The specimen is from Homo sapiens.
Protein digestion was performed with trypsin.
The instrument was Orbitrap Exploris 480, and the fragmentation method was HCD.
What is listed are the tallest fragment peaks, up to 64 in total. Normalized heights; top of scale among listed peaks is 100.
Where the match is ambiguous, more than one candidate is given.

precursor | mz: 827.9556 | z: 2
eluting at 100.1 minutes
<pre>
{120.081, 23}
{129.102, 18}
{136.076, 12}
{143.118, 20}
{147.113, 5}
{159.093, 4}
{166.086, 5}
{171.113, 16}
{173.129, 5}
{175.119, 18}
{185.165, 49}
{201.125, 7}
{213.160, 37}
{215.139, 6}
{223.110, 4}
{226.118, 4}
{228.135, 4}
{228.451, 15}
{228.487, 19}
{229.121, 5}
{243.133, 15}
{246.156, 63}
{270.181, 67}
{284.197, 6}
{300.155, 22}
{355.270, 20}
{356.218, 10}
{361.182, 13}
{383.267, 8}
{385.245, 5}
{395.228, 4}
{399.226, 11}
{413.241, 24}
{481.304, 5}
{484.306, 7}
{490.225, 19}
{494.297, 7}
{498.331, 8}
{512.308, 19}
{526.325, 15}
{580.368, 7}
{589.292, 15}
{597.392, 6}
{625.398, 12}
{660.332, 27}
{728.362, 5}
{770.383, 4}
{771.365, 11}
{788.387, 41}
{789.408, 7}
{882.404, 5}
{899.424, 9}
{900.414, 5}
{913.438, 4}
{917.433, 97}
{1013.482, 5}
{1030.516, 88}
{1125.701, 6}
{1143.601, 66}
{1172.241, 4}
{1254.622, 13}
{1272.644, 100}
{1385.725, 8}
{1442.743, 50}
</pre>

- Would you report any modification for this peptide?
  No reportable modification.

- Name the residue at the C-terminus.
  It is arginine (R).

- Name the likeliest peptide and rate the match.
  VLGIELLEQAVEDAR (almost certain)

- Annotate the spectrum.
  y1 175.119; y2 246.156; y3 361.182; y4 490.225; y5 589.292; y6 660.332; y7 788.387; y8 917.433; y9 1030.516; y10 1143.601; y11 1272.644; y12 1385.725; y13 1442.743; b2 213.160; b3 270.181; b4 383.267; b5 512.308; b6 625.398; y7-H2O 770.383; y7-NH3 771.365; y8-H2O 899.424; y8-NH3 900.414; y9-NH3 1013.482; y11-H2O 1254.622; b5-H2O 494.297; a2 185.165; a4 355.270; int(LG-CO) 143.118; int(LG) 171.113; int(IE-CO) 215.139; int(IE) 243.133; int(LGI) 284.197; int(GIE) 300.155; int(IEL) 356.218; int(LGIE) 413.241

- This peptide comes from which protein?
  tRNA (uracil-5-)-methyltransferase homolog B (TRMT2B, Q96GJ1), residues 369 to 383.

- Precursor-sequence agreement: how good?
  The calculated m/z is 827.9542, so the error is +1.7 ppm.

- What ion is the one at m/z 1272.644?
  The identity of the m/z 1272.644 peak is y11: the last 11 residues (ELLEQAVEDAR), charge 1+.